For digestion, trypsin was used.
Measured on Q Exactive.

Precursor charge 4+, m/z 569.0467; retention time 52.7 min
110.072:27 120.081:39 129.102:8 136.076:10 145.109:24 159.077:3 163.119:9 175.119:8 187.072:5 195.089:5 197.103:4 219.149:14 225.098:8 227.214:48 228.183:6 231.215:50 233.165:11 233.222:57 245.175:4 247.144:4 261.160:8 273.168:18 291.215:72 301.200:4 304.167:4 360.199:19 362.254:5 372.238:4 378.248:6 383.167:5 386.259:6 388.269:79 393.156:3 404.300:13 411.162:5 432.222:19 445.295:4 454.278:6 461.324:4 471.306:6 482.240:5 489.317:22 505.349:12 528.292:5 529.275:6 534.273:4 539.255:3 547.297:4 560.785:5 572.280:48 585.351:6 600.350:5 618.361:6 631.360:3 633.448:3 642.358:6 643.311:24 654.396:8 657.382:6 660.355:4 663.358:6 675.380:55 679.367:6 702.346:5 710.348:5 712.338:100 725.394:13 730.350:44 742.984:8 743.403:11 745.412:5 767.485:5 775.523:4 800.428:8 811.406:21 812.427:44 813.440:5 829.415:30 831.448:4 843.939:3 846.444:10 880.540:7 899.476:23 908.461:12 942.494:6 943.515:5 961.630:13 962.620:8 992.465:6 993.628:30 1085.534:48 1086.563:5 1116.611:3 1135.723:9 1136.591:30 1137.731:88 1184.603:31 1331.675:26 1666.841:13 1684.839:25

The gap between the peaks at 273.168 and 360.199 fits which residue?
Here the gap is 87.031, a match for serine (S) with its residue mass of 87.032.

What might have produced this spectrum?
[iTRAQ4plex]-QSPDASVIFVGESHGETPK[iTRAQ4plex], 0.99

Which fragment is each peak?
mz,ion
291.215,y1
388.269,y2
489.317,y3
618.361,y4
675.380,y5
812.427,y6
899.476,y7
1085.534,y9
1184.603,y10
1331.675,y11
273.168,b1
360.199,b2
572.280,b4
643.311,b5
730.350,b6
829.415,b7
942.494,b8
471.306,y3-H2O
600.350,y4-H2O
534.273,y9-H2O++
712.338,b6-H2O
811.406,b7-H2O
245.175,a1
159.077,int(AS)
187.072,int(DA)
195.089,int(HG)
197.103,int(SH-CO)
219.149,int(FV-CO)
225.098,int(SH)
233.165,int(IF-CO)
247.144,int(FV)
261.160,int(IF)
304.167,int(FVG)
411.162,int(GESH)
110.072,imm. H
120.081,imm. F
145.109,whole tag

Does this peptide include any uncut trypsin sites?
No missed sites.

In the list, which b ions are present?
b1, b2, b4, b5, b6, b7 and b8.

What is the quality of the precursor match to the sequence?
m/z calculated: 569.0468. Resulting error: -0.1 ppm.